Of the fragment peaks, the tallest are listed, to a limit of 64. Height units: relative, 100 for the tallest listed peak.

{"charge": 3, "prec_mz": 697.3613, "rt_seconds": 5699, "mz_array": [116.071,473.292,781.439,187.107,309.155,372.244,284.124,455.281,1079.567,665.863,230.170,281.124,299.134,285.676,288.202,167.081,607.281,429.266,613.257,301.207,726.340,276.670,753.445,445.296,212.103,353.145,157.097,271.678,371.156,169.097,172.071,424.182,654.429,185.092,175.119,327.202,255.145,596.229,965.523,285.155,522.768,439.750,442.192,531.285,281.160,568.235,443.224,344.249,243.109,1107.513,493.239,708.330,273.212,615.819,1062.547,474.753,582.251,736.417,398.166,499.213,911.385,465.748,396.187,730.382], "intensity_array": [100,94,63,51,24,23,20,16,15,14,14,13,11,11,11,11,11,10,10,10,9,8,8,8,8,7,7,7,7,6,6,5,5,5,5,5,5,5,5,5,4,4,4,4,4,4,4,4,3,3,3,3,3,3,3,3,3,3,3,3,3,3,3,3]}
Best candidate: [+229.1629]-AATPPNPSNPADSAGNLVAP [90%]
PTMs: a TMT 6/10/11-plex tag on the N-terminus
Chemical formula: C87[13C]4H145N24[15N]O31
Monoisotopic mass: 2089.0643 Da
Precursor error: -1.1 ppm
Matched intensity: 78%
Bond coverage: 8 of 19
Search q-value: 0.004
Identified fragments:
- 116.071: y1+
- 157.097: int PS-CO
- 167.081: int PS-H2O
- 169.097: y2-H2O+
- 172.071: int GN
- 185.092: int PS
- 187.107: y2+
- 212.103: int PN
- 230.170: tag ion
- 243.109: int AGN
- 273.212: a1+
- 281.124: int NPS-H2O
- 284.124: int PAD
- 285.155: int GNL
- 299.134: int NPS
- 301.207: b1+
- 309.155: int PPN
- 327.202: int NLV
- 344.249: a2+
- 371.156: int PADS
- 372.244: b2+
- 396.187: int PNPS
- 398.166: int NPAD
- 442.192: int PADSA
- 445.296: a3+
- 455.281: b3-H2O+
- 473.292: b3+
- 493.239: int PPNPS
- 499.213: int PADSAG
- 582.251: int PSNPAD
- 607.281: int PPNPSN
- 753.445: a6+
- 781.439: b6+
- 965.523: b8+
- 1062.547: b9-NH3+
- 1079.567: b9+

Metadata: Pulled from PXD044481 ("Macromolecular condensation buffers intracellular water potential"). The origin of the sample is Mus musculus. Sample details: material: primary lung fibroblasts; tmt channels: control, hypoosmotic, hyperosmotic, low temperature, high temperature (duplicates) mixed in one run. The digesting enzyme was trypsin. Instrument and fragmentation method: Q Exactive, HCD.